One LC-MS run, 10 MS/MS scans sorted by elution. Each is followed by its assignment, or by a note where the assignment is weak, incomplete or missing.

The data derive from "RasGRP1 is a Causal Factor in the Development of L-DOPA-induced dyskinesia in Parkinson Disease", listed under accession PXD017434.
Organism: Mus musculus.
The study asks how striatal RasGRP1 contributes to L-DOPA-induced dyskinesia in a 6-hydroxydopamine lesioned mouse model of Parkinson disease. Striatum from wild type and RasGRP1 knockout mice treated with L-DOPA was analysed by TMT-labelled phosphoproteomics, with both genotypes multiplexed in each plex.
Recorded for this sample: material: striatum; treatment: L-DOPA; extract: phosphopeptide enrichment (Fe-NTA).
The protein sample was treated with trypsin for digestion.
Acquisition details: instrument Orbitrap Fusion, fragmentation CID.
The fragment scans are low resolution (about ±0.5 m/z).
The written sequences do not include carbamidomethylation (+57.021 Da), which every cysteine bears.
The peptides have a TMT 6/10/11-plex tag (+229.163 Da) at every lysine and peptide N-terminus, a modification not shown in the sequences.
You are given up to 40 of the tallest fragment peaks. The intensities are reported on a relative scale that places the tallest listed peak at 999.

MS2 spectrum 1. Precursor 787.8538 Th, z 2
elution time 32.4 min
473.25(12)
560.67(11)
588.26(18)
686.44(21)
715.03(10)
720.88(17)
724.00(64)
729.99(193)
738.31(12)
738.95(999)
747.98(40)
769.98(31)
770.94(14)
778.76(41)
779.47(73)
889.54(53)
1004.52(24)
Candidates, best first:
* SSS(ph)DNNTNTLGR (prob. 30%)
* S(ph)SSDNNTNTLGR (prob. 30%)
* SS(ph)SDNNTNTLGR (prob. 30%)
Localization is not certain.
From protein: E3 ubiquitin-protein ligase HECTD1 (Hectd1, Q69ZR2)
Protein's organism: Mus musculus
Assigned peaks (top candidate):
- y8, 889.54
- y9 +D, 1004.52
- b4, 686.44
- b3-H3PO4, 473.25
- b4-H3PO4, 588.26
- precursor-H3PO4++, 738.95

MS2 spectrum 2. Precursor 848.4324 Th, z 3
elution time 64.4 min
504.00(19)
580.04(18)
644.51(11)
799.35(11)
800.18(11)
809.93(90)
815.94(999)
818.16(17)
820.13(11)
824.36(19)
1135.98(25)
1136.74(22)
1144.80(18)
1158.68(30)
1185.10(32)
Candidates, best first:
* EAEEKLPS(ph)DTEKEDR (prob. 75%)
* EAEEKLPSDT(ph)EKEDR (prob. 15%)
Localization is not certain.
From protein: Reticulon-4 (Rtn4, Q99P72)
Protein's organism: Mus musculus
Assigned peaks (top candidate):
- b6, 1158.68
- b14++, 1185.10
- b14-H3PO4++, 1135.98
- precursor-H3PO4+++, 815.94

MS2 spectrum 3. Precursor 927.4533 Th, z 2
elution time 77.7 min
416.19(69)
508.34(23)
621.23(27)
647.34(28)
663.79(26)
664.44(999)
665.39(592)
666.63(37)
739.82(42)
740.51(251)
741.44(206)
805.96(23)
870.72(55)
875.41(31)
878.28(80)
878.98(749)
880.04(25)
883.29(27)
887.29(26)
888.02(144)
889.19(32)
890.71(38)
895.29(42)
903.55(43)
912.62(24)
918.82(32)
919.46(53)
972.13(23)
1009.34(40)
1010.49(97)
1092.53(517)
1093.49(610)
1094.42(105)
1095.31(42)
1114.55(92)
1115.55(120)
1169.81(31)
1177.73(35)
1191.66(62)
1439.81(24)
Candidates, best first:
* GEGPAVPGDT(ph)PPPTPR (prob. 90%)
Calculated monoisotopic mass: 1852.8923 Da
Precursor error: -0.2 ppm
Explained intensity: 39%
Bonds covered: 3 of 15
From protein: Liprin-alpha-3 (Ppfia3, P60469)
Protein's organism: Mus musculus
Residues the ladder does not order: G1-E2, G3-V6, P7-T10, P11-R16
Assigned peaks:
- y6, 664.44
- y10, 1114.55
- b2 +GE, 416.19
- b6, 740.51
- y6-NH3, 647.34
- y9-H3PO4, 919.46
- y11-H3PO4, 1115.55
- b10-H3PO4, 1092.53

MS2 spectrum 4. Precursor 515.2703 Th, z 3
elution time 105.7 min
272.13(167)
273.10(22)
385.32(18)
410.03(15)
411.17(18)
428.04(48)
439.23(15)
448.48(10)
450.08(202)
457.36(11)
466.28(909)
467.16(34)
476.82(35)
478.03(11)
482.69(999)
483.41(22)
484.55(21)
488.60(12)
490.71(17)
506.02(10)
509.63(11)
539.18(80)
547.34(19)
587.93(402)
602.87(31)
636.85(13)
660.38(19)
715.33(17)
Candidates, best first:
* AAS(ph)ALLLRS(ph)PR (prob. 90%)
Calculated monoisotopic mass: 1542.7887 Da
Precursor error: +0.2 ppm
Explained intensity: 80%
Bonds covered: 2 of 10
From protein: Iron-sulfur cluster assembly enzyme ISCU (Iscu, Q9D7P6)
Protein's organism: Mus musculus
Residues the ladder does not order: A1-S3, A4-S9, P10-R11
Assigned peaks:
- y2 +PR, 272.13
- b3 +AAS(ph), 539.18
- b7-H2O++, 466.28
- b9-H3PO4++, 587.93
- precursor-H3PO4+++, 482.69

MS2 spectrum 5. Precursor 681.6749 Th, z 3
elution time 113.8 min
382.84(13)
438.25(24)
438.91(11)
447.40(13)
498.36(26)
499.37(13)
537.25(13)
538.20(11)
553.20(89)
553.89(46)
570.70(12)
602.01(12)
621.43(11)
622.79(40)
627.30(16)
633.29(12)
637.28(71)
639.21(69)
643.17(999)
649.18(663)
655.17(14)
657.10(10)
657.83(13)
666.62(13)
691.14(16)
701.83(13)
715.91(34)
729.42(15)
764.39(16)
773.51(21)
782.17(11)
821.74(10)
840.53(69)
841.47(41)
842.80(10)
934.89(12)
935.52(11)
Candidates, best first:
* LNINSS(ph)PDEHEPLLR (prob. 80%)
* LNINS(ph)SPDEHEPLLR (prob. 20%)
Localization is not certain.
From protein: Bone morphogenetic protein receptor type-2 (Bmpr2, O35607)
Protein's organism: Mus musculus
Assigned peaks (top candidate):
- y4, 498.36
- y9++, 553.20
- y10++ +S(ph), 637.28
- y7-H2O++, 438.25
- b6-H3PO4, 840.53
- precursor-H3PO4+++, 649.18
- b6-H3PO4 isotope, 841.47

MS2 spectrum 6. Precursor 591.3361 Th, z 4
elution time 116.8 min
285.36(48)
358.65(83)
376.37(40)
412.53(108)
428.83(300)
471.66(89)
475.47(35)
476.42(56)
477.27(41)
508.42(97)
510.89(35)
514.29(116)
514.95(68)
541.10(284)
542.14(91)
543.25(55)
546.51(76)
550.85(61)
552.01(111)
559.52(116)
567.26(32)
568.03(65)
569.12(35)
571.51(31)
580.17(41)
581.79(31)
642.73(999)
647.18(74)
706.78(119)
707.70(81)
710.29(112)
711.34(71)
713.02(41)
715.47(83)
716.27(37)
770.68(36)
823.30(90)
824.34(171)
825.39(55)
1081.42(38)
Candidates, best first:
* SS(ph)PEIQEPIKPLEK (prob. 75%)
* S(ph)SPEIQEPIKPLEK (prob. 15%)
Localization is not certain.
From protein: RAB11-binding protein RELCH (Relch, Q148V7)
Protein's organism: Mus musculus
Assigned peaks (top candidate):
- y1 +K, 376.37
- y4 +PLE, 715.47
- y8++, 706.78
- y8+++, 471.66
- y9++ +Q, 770.68
- y9+++, 514.29
- y10+++ +I, 552.01
- b4, 710.29
- b5 +I, 823.30
- b7++ +QE, 541.10
- b10++ or b11-H3PO4++, 824.34

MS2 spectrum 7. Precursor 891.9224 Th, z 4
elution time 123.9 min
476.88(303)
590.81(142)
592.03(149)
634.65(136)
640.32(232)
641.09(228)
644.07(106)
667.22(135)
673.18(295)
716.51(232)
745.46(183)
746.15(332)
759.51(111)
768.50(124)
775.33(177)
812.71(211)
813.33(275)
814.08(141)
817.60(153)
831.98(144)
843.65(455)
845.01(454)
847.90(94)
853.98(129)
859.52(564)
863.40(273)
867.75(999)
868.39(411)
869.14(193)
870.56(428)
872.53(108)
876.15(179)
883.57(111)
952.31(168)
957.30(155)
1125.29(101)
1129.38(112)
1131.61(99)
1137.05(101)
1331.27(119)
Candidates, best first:
* KYSDVEVPASVTGHSFASDGDSGTCS(ph)PLR (prob. 85%)
* KYSDVEVPASVTGHSFASDGDSGT(ph)CSPLR (prob. 5%)
* KYSDVEVPASVTGHSFASDGDS(ph)GTCSPLR (prob. 5%)
Localization is not certain.
Calculated monoisotopic mass: 3563.6645 Da
Precursor error: -1.1 ppm
Explained intensity: 48%
Bonds covered: 13 of 28
From protein: Alpha-adducin (Add1, Q9QYC0)
Protein's organism: Mus musculus
Residues the ladder does not order: K1-D4, V5-E6, P8-V11, H14-S15, F16-A17, S18-D19, T24-R29
Assigned peaks (top candidate):
- y6, 813.33
- y7 +G, 870.56
- y8 +S, 957.30
- y10 +GD, 1129.38
- y12 +SD, 1331.27
- y14++ +FA, 775.33
- y16+++ +HS, 592.03
- b4++, 476.88
- b6++ +VE, 590.81
- b7++ +V, 640.32
- b11++, 817.60
- b12++ +T, 868.39
- b20+++, 831.98
- y8-H3PO4, 859.52
- precursor-H3PO4++++, 867.75

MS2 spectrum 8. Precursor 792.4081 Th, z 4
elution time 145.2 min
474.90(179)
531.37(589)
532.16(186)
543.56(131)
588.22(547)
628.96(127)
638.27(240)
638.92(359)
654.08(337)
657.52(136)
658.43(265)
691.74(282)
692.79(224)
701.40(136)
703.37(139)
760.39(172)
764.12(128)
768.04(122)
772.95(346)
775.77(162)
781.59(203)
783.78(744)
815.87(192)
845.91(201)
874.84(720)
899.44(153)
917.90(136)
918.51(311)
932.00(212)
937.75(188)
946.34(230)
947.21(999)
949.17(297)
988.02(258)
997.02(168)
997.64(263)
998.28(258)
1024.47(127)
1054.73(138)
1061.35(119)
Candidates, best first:
* NM(ox)TVEQLLTGSPTS(ph)PTVEPEKPTR (prob. 40%)
* NM(ox)TVEQLLTGS(ph)PTSPTVEPEKPTR (prob. 20%)
* NM(ox)TVEQLLTGSPTSPTVEPEKPT(ph)R (prob. 15%)
* NM(ox)TVEQLLTGSPTSPT(ph)VEPEKPTR (prob. 5%)
Localization is not certain.
From protein: (E3-independent) E2 ubiquitin-conjugating enzyme UBE2O (Ube2o, Q6ZPJ3)
Protein's organism: Mus musculus
Assigned peaks (top candidate):
- y7++, 543.56
- y13++, 874.84
- y14++ +S, 917.90
- y15++ +G, 946.34
- y16++ +T, 997.02
- y18-H3PO4++ or b7, 1061.35
- precursor-H3PO4++++, 768.04

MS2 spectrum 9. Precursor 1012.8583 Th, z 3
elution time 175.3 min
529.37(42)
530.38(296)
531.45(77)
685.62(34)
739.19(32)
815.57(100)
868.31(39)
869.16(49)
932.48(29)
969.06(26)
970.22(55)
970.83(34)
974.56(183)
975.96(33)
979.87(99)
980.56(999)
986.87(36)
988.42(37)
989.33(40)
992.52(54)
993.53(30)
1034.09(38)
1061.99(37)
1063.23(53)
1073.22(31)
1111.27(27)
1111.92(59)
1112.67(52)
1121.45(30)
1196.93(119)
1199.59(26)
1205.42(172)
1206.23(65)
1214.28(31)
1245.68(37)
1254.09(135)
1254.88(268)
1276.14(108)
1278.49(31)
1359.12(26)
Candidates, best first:
* VLTPTQVMNRPSS(ph)ISWDGLDPGK (prob. 35%)
* VLTPTQVMNRPSSIS(ph)WDGLDPGK (prob. 30%)
* VLTPTQVMNRPS(ph)SISWDGLDPGK (prob. 25%)
Localization is not certain.
From protein: Phosphatidylethanolamine-binding protein 1 (Pebp1, P70296)
Protein's organism: Mus musculus
Assigned peaks (top candidate):
- y3 +PGK, 530.38
- y6 +GLD, 815.57
- b10++, 685.62
- b19++, 1196.93
- b20-H3PO4++, 1205.42
- b20++ or b21-H3PO4++, 1254.09
- precursor-H3PO4+++, 980.56
- y3 isotope, 531.45

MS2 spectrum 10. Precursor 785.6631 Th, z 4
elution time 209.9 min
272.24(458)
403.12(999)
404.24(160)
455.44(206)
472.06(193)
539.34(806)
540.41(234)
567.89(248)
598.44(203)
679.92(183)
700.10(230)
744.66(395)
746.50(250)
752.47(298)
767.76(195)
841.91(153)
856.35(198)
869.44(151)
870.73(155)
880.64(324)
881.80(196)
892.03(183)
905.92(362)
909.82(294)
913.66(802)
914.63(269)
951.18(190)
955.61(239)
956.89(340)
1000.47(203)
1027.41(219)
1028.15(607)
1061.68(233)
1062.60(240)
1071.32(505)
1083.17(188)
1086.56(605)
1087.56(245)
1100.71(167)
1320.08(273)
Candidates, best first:
* IPVPSS(ph)PVPIATIDLVQQQTEDVMPR (prob. 45%)
* IPVPS(ph)SPVPIATIDLVQQQTEDVMPR (prob. 10%)
Localization is not certain.
Assigned peaks (top candidate):
- y2 +PR, 272.24
- y3 +M, 403.12
- y6 +EDV, 746.50
- y18++, 1027.41
- b3 +IPV, 539.34
- b8, 1086.56
- b18++, 1083.17
- y16-H2O++, 913.66
- b15++ or b16-H3PO4++, 905.92
- b22++ or b23-H3PO4++, 1320.08
- y3 isotope, 404.24
- b3 isotope, 540.41
- b8 isotope, 1087.56